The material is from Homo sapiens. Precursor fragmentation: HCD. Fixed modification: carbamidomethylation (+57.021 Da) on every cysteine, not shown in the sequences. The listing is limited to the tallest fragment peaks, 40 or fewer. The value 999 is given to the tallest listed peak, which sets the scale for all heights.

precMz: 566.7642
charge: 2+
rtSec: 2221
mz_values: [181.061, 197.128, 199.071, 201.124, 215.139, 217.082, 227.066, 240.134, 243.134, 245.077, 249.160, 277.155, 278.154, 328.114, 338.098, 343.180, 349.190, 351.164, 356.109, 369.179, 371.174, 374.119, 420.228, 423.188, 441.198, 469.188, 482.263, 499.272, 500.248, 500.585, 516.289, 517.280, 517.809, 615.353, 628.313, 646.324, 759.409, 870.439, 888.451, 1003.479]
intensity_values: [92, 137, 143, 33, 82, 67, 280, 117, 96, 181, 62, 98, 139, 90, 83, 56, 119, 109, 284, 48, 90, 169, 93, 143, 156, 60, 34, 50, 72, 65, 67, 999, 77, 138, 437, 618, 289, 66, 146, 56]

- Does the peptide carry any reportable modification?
  Negative.

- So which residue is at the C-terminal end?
  K, that is, lysine.

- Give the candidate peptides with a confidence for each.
  EDEIEPAAMK
Match confidence: confident, 99%
Also possible: none

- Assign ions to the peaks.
  215.139 (int. EI-CO), 217.082 (a2+), 227.066 (b2-H2O+), 240.134 (int. PAA), 243.134 (int. EI), 245.077 (b2+), 278.154 (y2+), 349.190 (y3+), 356.109 (b3-H2O+), 369.179 (int. EPAA), 371.174 (int. PAAM), 374.119 (b3+), 420.228 (y4+), 517.280 (y5+), 628.313 (y6-H2O+), 646.324 (y6+), 759.409 (y7+), 870.439 (y8-H2O+), 888.451 (y8+), 1003.479 (y9+)

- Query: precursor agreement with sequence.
  The calculated m/z comes out at 566.7632, for an error of +1.8 ppm.

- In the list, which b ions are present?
  b2 and b3.